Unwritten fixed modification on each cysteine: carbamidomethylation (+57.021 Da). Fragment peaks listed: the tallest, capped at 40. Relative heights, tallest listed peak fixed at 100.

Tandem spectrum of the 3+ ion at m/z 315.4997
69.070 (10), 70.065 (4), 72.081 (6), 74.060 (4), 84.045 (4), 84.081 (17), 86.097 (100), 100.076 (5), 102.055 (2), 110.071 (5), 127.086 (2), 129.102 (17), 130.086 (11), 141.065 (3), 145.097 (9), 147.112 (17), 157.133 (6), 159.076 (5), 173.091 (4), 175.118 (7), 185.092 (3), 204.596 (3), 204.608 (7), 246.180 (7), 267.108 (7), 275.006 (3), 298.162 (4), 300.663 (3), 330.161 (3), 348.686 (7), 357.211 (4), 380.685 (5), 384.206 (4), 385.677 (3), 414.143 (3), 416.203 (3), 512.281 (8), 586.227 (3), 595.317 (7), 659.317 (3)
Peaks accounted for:
72.081	imm. V
74.060	y1++
84.045	imm. E-H2O
84.081	imm. K-NH3
86.097	imm. L/I
102.055	imm. E
110.071	imm. H
129.102	y1-H2O
130.086	y1-NH3
145.097	AT-CO internal
147.112	y1
157.133	a2
173.091	AT internal
246.180	y2
267.108	HE internal
298.162	y5-CH4SO++
330.161	y5++
348.686	y6-CH4SO++
357.211	y3-H2O
380.685	y6++
384.206	y7-CH4SO++
414.143	M(ox)HE internal
416.203	y7++
512.281	y4
595.317	y5-CH4SO
659.317	y5
Interpretation: IATM(ox)HEVK
Certainty: confident
Competing matches: none close
Mods: oxidation on M4
Molecular formula: C40H69N11O13S
Theoretical neutral mass: 943.4797 Da
Mass error: -2.6 ppm
Protein: Elongation factor G, mitochondrial (Gfm1, Q8K0D5)
Measured neutral mass: 943.477 Da

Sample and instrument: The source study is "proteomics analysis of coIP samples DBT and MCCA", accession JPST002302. organism=Mus musculus. Sample details: genotype: wild type; treatment: anti-MCCA antibody pull-down. Proteolysis was carried out with trypsin. Instrument = Q Exactive; fragmentation = HCD.